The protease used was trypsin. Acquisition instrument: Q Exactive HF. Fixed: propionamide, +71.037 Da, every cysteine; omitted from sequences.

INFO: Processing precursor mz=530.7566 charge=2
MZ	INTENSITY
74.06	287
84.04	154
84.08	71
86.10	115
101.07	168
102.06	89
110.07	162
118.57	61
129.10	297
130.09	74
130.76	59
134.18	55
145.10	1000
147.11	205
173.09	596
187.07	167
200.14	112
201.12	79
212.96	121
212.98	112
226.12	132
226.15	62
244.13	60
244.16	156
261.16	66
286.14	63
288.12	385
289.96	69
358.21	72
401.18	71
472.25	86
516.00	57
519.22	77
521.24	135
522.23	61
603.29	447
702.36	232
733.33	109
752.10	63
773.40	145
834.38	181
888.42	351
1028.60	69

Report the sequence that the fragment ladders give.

The precursor at m/z 530.7566, charge 2+, has a neutral mass of 1059.499 Da.

y ladder, starting at 19.018 for water plus a proton, read from the C-terminus:
y1 147.11: +128.09 = K
y2 244.16: +97.05 = P
y3 358.21: +114.05 = N
y4 472.25: +114.04 = N
y5 603.29: +131.04 = M
y6 702.36: +99.07 = V
y7 773.40: +71.04 = A
y8 888.42: +115.02 = D
What remains between the final y ion and the whole peptide (MH+)? 172.09 = possibly A + T (order not shown)

Reading the b ions from the N-terminus, with a proton (1.007) as the start:
b2 173.09: +172.08 = possibly A + T (order not shown)
b3 288.12: +115.03 = D

Putting the steps together: [gap 172.08]DAVMNNPK. This is not a full sequence.

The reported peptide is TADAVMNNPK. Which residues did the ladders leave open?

- TA: calculated 172.085, observed 172.08
The peptide's calculated mass is 1059.502 Da.

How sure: 0.99
Matched peaks:
- a1, 74.06
- imm K-NH3, 84.08
- y1-H2O, 129.10
- y1-NH3, 130.09
- a2, 145.10
- y1, 147.11
- b2, 173.09
- int AD, 187.07
- y2-H2O, 226.15
- y2, 244.16
- int DAV, 286.14
- b3, 288.12
- y3, 358.21
- y4, 472.25
- y5, 603.29
- y6, 702.36
- y7, 773.40
- y8, 888.42